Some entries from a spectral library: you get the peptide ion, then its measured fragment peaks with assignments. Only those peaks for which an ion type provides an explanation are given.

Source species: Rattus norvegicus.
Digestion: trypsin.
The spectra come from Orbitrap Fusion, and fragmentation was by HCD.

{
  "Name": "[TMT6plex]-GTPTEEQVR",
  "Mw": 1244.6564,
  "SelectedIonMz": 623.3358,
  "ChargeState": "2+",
  "mz": [158.09,175.12,230.17,240.10,257.16,258.11,259.20,274.19,287.19,310.14,328.15,360.24,385.22,388.24,402.25,429.20,457.19,531.29,558.35,568.33,585.25,586.34,614.33,660.33,687.39,697.37,715.38,761.38,816.43,841.40,844.42,858.43,944.49,959.48,972.48],
  "RelativeIntensity": [35,100,61,15,20,13,11,16,43,13,11,65,9,79,56,8,21,57,14,23,21,51,20,13,32,9,96,15,30,14,77,88,23,13,53],
  "assignment": ["y1-NH3","y1","intact tag","EQ-H2O internal","y2-NH3","EQ internal","a1","y2","b1","PTE-H2O internal","PTE internal","a2","y3-NH3","b2","y3","TPTE internal","PTEE internal","y4","a4","b4-H2O","PTEEQ internal","b4","prec-H2O++","y5","a5","b5-H2O","b5","y6","a6","y7-NH3","b6","y7","a7","y8","b7"]
}
Match confidence: high, 99%

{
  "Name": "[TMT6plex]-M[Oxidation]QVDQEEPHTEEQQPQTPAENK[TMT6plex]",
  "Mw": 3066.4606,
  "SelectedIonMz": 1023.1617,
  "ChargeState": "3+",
  "mz": [230.17,298.14,309.16,318.16,327.17,336.17,376.28,377.21,441.27,465.21,490.32,505.26,540.33,594.25,601.35,604.33,619.36,655.36,672.39,690.40,719.36,722.31,783.42,787.45,847.42,888.50,912.46,976.46,1041.51,1105.50,1113.61,1138.56],
  "RelativeIntensity": [96,8,7,10,11,13,30,8,34,10,43,13,21,9,8,10,24,83,8,16,15,10,29,100,11,22,68,14,99,23,37,8],
  "assignment": ["intact tag","PAE internal","PQT-H2O internal","PHT-H2O internal","PQT internal","PHT internal","y1","b1","b2-CH4SO","EPHT internal","y2","b2","b3-CH4SO","PHTEE internal","y3-H2O","b3","y3","b4-CH4SO","y4-H2O","y4","b4","PHTEEQ internal","b5-CH4SO","y5","b5","y6","b6-CH4SO","b6","b7-CH4SO","b7","y8","b8-CH4SO"]
}
Match confidence: high, 99%

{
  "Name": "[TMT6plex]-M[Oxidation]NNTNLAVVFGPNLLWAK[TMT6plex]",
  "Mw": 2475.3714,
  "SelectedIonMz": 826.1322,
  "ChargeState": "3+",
  "mz": [120.08,159.09,184.11,212.10,230.17,269.12,325.19,376.28,382.21,447.31,491.25,541.29,605.29,633.39,642.34,688.33,706.34,746.48,756.39,820.38,859.56,869.47,905.47,933.47,940.51,1004.50,1039.57,1070.66,1103.57,1127.68,1138.64,1202.64,1274.75],
  "RelativeIntensity": [17,6,9,43,48,14,31,72,13,84,6,7,15,100,7,6,13,48,39,95,10,28,7,28,53,58,33,16,24,13,15,13,7],
  "assignment": ["imm F","imm W","PN-CO internal","PN internal","intact tag","GPN internal","PNL internal","y1","GPNL internal","y2","b2","b3-CH4SO","b3","y3","b4-CH4SO","b4-H2O","b4","y4","b5-CH4SO","b5","y5","b6-CH4SO","a6","b6","b7-CH4SO","b7","b8-CH4SO","y7","b8","y8","b9-CH4SO","b9","y9"]
}
Match confidence: high, 99%

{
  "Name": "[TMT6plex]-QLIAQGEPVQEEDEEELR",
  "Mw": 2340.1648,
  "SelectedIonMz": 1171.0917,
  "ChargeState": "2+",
  "mz": [158.09,169.13,175.12,197.13,230.17,240.10,241.08,245.08,258.11,259.09,271.18,288.20,325.19,330.23,356.11,358.23,374.12,388.14,417.25,443.32,454.23,471.31,546.29,556.40,584.40,655.43,657.32,675.33,783.49,840.52,969.56],
  "RelativeIntensity": [9,12,28,6,57,5,9,4,5,8,9,28,15,34,5,100,4,5,7,20,8,62,10,9,27,18,6,22,8,4,5],
  "assignment": ["y1-NH3","PV-CO internal","y1","PV internal","intact tag","QE-H2O internal","EE-H2O internal","ED internal","QE internal","EE internal","y2-NH3","y2","PVQ internal","a1","EED-H2O internal","b1","EED internal","EEE internal","y3","a2","EPVQ internal","b2","y4","a3","b3","b4","y5-H2O","y5","b5","b6","b7"]
}
Match confidence: high, 99%

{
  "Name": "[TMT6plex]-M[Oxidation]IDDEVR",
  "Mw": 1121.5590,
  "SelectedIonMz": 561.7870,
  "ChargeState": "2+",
  "mz": [158.09,175.12,230.17,257.16,274.19,377.21,385.22,403.23,426.29,518.26,529.79,541.32,633.28,656.35,720.34,729.34,746.37,785.39,821.39,849.38,884.46],
  "RelativeIntensity": [7,29,15,7,42,2,2,19,4,18,100,16,4,37,3,2,7,30,4,7,3],
  "assignment": ["y1-NH3","y1","intact tag","y2-NH3","y2","b1","y3-H2O","y3","b2-CH4SO","y4","prec-CH4SO++","b3-CH4SO","y5","b4-CH4SO","b4","y6-NH3","y6","b5-CH4SO","a5","b5","b6-CH4SO"]
}
Match confidence: high, 99%

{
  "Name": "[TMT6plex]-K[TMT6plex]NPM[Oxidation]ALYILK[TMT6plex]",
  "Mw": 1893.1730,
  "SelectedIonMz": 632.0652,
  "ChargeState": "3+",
  "mz": [136.08,230.17,294.22,351.24,376.28,399.77,473.28,489.36,508.80,565.34,587.43,602.44,610.73,646.88,701.47,765.51,878.59,881.56,949.63,952.60,1032.66,1065.68,1129.71,1228.74],
  "RelativeIntensity": [18,100,19,57,77,32,30,83,25,24,16,45,63,8,25,50,21,6,16,11,6,12,14,9],
  "assignment": ["imm Y","intact tag","b1++","b2++","y1","b3++","b4++","y2","b5++","b6++","b1","y3","prec-CH4SO+++","b7++","b2","y4","y5","b4-CH4SO","y6","b5-CH4SO","y7-CH4SO","b6-CH4SO","y8-CH4SO","b7-CH4SO"]
}
Match confidence: high, 99%